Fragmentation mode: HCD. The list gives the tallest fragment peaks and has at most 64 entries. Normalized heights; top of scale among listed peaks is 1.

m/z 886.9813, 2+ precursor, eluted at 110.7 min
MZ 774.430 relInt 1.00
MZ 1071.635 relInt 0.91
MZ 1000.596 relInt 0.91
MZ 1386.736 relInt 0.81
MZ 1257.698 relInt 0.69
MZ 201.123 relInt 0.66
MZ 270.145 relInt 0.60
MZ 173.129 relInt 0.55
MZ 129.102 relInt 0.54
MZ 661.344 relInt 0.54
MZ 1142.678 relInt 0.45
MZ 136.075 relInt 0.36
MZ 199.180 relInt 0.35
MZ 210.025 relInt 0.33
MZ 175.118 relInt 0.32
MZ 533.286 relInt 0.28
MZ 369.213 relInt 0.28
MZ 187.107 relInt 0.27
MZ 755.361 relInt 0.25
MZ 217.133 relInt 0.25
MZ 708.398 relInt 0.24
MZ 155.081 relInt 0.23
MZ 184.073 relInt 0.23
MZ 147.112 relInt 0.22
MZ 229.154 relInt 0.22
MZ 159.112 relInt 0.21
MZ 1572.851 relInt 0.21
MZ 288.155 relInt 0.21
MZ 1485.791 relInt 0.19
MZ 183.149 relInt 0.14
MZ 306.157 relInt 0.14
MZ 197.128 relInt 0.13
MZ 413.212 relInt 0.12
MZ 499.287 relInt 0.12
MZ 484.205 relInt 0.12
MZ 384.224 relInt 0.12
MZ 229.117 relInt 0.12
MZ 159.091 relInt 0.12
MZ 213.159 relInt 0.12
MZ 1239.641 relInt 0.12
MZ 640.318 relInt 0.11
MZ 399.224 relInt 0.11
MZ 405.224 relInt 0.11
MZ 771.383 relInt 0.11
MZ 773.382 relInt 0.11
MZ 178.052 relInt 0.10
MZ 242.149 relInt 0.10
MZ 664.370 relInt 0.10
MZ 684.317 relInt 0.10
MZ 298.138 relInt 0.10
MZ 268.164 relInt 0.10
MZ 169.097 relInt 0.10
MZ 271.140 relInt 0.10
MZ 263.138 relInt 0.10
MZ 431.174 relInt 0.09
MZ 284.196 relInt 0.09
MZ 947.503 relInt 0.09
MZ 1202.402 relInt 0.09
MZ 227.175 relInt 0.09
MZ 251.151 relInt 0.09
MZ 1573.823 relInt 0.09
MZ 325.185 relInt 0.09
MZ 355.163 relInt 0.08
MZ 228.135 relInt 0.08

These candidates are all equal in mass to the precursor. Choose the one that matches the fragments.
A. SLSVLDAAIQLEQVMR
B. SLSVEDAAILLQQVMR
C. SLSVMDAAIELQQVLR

Answer: B

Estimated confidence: high
Explained peaks: y6 (774.430), y9 (1071.635), y8 (1000.596), y12 (1386.736), y11 (1257.698), b2 (201.123), b3-18 (270.145), a2 (173.129), y5 (661.344), y10 (1142.678), internal IL-28 (199.180), y1 (175.118), y4 (533.286), b4-18 (369.213), internal SV (187.107), b8-18 (755.361), internal SV-28 (159.112), y14 (1572.851), b3 (288.155), y13 (1485.791), y2 (306.157), internal VE (229.117), y3 (405.224), internal LQ (242.149), b7-18 (684.317), internal SV-18 (169.097), internal SVED (431.174), internal IL (227.175), internal QV (228.135)